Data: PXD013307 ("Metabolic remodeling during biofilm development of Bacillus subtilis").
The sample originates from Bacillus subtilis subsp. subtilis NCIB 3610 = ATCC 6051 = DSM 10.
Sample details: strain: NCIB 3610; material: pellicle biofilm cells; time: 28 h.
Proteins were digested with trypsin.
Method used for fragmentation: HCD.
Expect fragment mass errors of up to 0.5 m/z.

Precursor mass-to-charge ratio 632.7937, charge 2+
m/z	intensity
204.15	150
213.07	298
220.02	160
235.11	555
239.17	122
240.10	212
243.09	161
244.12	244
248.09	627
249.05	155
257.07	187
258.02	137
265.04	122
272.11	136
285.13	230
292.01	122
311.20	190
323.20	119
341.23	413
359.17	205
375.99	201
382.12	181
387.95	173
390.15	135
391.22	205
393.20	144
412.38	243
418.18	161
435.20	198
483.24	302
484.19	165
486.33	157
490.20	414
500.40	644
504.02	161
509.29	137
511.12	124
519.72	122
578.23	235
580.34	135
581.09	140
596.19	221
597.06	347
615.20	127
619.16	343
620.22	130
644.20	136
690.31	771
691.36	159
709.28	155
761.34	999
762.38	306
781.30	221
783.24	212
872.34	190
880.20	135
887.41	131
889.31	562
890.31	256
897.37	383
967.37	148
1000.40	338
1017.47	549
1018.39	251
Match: SC[+57.0215]QQAAEMALR
Match probability: 99%
Modified residues: carbamidomethylation on C2 | Calculated mass: 1263.5700 Da | Error: +2.3 ppm | Intensity explained: 43% | Cleavages seen: 7 of 10 | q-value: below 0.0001 | Organism: Bacillus subtilis | Neutral mass: 1263.573 Da
Ion assignments: y_3 = 359.17 | y_4 = 490.20 | y_5 = 619.16 | y_6 = 690.31 | y_7 = 761.34 | y_8 = 889.31 | y_9 = 1017.47 | y_9^2 = 509.29 | b_2 = 248.09 | b_3 = 375.99 | b_4 = 504.02 | y_3-18 = 341.23 | y_8-17 = 872.34 | a_2 = 220.02 | y_5 iso1 = 620.22 | y_6 iso1 = 691.36 | y_7 iso1 = 762.38 | y_8 iso1 = 890.31 | y_9 iso1 = 1018.39